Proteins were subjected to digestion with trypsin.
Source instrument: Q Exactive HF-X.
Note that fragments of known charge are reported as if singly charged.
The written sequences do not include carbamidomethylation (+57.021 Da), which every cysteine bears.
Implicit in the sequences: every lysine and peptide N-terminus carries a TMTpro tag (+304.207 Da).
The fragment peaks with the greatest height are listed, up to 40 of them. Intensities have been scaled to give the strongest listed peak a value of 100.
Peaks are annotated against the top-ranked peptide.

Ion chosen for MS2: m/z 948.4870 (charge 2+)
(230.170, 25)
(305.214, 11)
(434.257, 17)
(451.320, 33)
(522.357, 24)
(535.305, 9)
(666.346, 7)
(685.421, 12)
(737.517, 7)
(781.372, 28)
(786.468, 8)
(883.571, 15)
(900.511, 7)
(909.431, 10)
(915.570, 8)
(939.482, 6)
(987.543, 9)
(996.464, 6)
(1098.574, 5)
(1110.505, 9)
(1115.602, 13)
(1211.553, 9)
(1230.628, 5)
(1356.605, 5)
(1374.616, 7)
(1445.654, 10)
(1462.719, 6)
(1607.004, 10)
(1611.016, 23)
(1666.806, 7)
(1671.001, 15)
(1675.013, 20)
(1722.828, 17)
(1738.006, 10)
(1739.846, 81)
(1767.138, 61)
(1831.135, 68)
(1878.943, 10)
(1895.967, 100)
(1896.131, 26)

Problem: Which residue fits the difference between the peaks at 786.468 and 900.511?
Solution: They sit 114.043 apart, and that matches asparagine (N) (residue mass 114.043).

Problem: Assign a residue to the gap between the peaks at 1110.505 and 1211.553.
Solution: The observed gap, 101.048, agrees with the residue mass of threonine (T), 101.048.

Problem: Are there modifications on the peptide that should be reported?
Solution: The answer is no.

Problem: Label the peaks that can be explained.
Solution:
451.320 y1 +K
522.357 y2 +A
685.421 y3 +Y
786.468 y4 +T
900.511 y5 +N
987.543 y6 +S
1115.602 y7 +Q
1230.628 y8 +D
1462.719 y10 +TM
434.257 b1 +E
535.305 b2 +T
666.346 b3 +M
781.372 b4 +D
909.431 b5 +Q
996.464 b6 +S
1110.505 b7 +N
1211.553 b8 +T
1374.616 b9 +Y
1445.654 b10 +A
1098.574 y7-NH3
1356.605 b9-H2O
939.482 precursor-H2O^2
1895.967 precursor
305.214 intact tag

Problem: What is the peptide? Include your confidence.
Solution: ETMDQSNTYAK (0.99)

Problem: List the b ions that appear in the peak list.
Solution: b1, b2, b3, b4, b5, b6, b7, b8, b9 and b10.